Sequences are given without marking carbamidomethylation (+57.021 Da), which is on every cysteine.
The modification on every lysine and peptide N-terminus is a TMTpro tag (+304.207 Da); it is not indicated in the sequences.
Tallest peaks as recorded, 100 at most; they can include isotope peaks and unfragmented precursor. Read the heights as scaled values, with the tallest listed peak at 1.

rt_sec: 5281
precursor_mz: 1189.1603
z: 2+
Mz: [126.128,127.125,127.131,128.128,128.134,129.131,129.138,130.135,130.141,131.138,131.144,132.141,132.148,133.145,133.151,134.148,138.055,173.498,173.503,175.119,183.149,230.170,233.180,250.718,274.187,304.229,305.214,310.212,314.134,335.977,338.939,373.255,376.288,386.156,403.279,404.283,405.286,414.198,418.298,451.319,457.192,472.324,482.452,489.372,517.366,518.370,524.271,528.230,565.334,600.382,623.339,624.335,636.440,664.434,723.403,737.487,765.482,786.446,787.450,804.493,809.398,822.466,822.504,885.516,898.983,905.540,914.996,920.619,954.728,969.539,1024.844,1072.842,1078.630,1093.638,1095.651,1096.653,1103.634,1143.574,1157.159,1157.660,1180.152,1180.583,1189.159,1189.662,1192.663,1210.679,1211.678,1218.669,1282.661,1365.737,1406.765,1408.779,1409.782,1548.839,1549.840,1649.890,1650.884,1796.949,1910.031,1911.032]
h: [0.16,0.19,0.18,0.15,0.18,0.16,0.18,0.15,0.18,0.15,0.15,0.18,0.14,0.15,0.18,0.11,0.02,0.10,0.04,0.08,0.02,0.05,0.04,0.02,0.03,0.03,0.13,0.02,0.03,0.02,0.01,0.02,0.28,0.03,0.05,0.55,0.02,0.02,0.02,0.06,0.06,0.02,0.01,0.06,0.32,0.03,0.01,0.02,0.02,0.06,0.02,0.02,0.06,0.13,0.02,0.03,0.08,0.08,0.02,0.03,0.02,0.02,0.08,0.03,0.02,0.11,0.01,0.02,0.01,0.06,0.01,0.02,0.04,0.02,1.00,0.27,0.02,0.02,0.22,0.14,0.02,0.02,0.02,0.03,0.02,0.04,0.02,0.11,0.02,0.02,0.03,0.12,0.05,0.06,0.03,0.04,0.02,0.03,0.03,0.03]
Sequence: VIFTGM(ox)PTDPLVGEQVVVR
Confidence in the match: secure, 99%
Mods: oxidation on M6
Chemical formula: C101[13C]7H178N24[15N]2O31S
Error: +0.5 ppm
Explained intensity: 89%
Backbone bonds with an ion: 15 of 18
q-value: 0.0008
Neutral mass: 2376.306 Da
Order not fixed by the main ion series: P7-T8, P10-L11, G13-E14
Ion assignments:
  175.119 y1
  274.187 y2
  373.255 y3
  472.324 y4
  600.382 y5
  786.446 y7
  885.516 y8
  1095.651 y10
  1210.679 y11
  1408.779 y13
  404.283 b1
  517.366 b2
  664.434 b3
  765.482 b4
  822.504 b5
  969.539 b6
  1282.661 b9
  1078.630 y10-NH3
  1192.663 y11-H2O
  1548.839 y15-CH4SO
  1649.890 y16-CH4SO
  1796.949 y17-CH4SO
  1910.031 y18-CH4SO
  804.493 b5-H2O
  905.540 b6-CH4SO
  1103.634 b8-CH4SO
  1218.669 b9-CH4SO
  376.288 a1
  489.372 a2
  636.440 a3
  737.487 a4
  1157.159 p-CH4SO(2+)
  1180.152 p-H2O(2+)
  1189.159 p(2+)
  310.212 int PLV
  314.134 int PTD
  414.198 int VGEQ
  524.271 int PTDPL
  623.339 int PTDPLV
  624.335 int PLVGEQ
  305.214 whole tag
  126.128 tag reporter
  127.125 tag reporter
  127.131 tag reporter
  128.128 tag reporter
  128.134 tag reporter
  129.131 tag reporter
  129.138 tag reporter
  130.135 tag reporter
  130.141 tag reporter
  131.138 tag reporter
  131.144 tag reporter
  132.141 tag reporter
  132.148 tag reporter
  133.145 tag reporter
  133.151 tag reporter
  134.148 tag reporter
  405.286 b1 isotope
  518.370 b2 isotope
  787.450 y7 isotope
  1096.653 y10 isotope
  1157.660 p-CH4SO(2+) isotope
  1189.662 p(2+) isotope
  1211.678 y11 isotope
  1409.782 y13 isotope
  1549.840 y15-CH4SO isotope
  1650.884 y16-CH4SO isotope
  1911.032 y18-CH4SO isotope

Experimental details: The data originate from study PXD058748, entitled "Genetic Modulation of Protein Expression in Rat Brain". Sample source (organism): Rattus norvegicus. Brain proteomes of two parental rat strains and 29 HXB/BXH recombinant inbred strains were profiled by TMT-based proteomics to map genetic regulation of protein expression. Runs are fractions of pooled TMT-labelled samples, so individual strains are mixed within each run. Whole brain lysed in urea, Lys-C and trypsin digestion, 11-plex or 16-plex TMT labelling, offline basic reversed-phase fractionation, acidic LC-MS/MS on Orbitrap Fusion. Sample conditions: material: whole brain. The protease here was trypsin. Fragmentation by HCD; spectra measured on Orbitrap Fusion.